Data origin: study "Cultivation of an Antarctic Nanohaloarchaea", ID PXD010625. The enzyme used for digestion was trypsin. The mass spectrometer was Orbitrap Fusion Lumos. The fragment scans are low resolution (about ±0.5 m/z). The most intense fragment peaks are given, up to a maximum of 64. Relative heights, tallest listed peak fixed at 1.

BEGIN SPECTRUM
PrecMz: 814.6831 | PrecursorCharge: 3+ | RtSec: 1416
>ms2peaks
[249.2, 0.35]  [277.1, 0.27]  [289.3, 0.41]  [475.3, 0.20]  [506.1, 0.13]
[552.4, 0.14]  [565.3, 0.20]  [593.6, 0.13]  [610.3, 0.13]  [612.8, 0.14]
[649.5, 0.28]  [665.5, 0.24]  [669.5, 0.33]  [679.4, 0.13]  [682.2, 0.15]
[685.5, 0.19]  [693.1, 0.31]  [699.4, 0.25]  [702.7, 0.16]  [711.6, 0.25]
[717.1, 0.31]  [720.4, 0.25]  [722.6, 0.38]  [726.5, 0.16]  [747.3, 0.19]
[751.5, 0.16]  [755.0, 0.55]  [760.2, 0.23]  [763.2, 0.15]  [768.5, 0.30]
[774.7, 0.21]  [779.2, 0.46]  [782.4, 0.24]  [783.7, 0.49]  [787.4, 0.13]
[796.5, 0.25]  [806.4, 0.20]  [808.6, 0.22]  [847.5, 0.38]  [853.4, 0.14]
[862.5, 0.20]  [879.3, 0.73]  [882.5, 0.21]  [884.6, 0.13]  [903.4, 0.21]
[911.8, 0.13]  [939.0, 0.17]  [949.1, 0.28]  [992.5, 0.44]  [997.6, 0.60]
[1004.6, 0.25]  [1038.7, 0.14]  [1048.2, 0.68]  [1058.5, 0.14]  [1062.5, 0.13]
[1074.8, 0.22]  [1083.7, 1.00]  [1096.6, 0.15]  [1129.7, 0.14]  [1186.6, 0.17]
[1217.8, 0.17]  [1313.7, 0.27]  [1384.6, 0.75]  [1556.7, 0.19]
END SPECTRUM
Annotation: 289.3 = y2 | 475.3 = y4 | 879.3 = y7 | 992.5 = y8 | 1129.7 = y9 | 1186.6 = y10 | 1384.6 = y12 | 693.1 = y12²⁺ | 1556.7 = y13 | 779.2 = y13²⁺ | 847.5 = y14²⁺ | 911.8 = y15²⁺ | 997.6 = y17²⁺ | 665.5 = y17³⁺ | 1048.2 = y18²⁺ | 699.4 = y18³⁺ | 1083.7 = y19²⁺ | 277.1 = b2 | 1058.5 = b9 | 1313.7 = b12 | 782.4 = b14²⁺ | 862.5 = b15²⁺ | 249.2 = a2 | 565.3 = y9²⁺ or y14³⁺
First choice: YLATGNEHD[Carbamidomethyl]PTGHIC[Carbamidomethyl]EDADNR
Confidence: 55%
Not ruled out: YLATGNEH[Carbamidomethyl]DPTGHIC[Carbamidomethyl]EDADNR, probability 30%
The fragments leave the site open.